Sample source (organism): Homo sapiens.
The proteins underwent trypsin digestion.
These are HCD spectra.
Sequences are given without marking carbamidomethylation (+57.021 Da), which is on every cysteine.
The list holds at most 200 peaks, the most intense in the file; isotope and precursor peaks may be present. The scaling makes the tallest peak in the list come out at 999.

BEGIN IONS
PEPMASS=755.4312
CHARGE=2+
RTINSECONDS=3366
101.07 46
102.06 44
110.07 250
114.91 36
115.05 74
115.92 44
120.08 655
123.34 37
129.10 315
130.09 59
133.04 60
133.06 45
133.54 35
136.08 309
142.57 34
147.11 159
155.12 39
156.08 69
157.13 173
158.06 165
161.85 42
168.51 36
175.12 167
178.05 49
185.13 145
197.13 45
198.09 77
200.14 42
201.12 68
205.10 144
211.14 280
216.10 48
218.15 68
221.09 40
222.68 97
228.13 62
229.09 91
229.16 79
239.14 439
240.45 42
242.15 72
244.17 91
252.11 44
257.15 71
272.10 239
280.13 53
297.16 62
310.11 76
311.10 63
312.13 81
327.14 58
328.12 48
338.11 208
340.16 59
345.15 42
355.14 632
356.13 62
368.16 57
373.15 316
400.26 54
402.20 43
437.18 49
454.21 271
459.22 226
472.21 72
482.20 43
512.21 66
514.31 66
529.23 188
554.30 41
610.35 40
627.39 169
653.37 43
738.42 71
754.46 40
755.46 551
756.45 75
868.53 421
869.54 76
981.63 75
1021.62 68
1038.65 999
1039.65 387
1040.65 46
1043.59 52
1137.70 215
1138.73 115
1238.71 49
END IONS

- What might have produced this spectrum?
  (carb)-NNTVGLIQLNRPK 0.99

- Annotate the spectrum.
  1038.65 [y9]; 355.14 [b3-H2O]; 868.53 [y7]; 1039.65 [y9 13C]; 373.15 [b3]; 129.10 [y1-H2O]; 454.21 [b4-H2O]; 272.10 [b2]; 1137.70 [y10]; 529.23 [b5]; 627.39 [y5]; 158.06 [b1]; 147.11 [y1]; 244.17 [y2]; 198.09 [int NT-H2O]; 869.54 [y7 13C]; 981.63 [y8]; 472.21 [b4]; 242.15 [int IQ]; 738.42 [y6-NH3]; 1021.62 [y9-NH3]; 201.12 [int TV]; 512.21 [b5-NH3]; 514.31 [y4]; 228.13 [int LN]; 130.09 [y1-NH3]; 400.26 [y3]; 216.10 [int NT]; 1040.65 [y9 13C2]; 101.07 [imm(Q)]; 345.15 [a3]; 200.14 [int LN-CO]

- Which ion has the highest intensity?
  The peak at m/z 1038.65 is the ion y9, which here means the last 9 residues (GLIQLNRPK), charge 1+.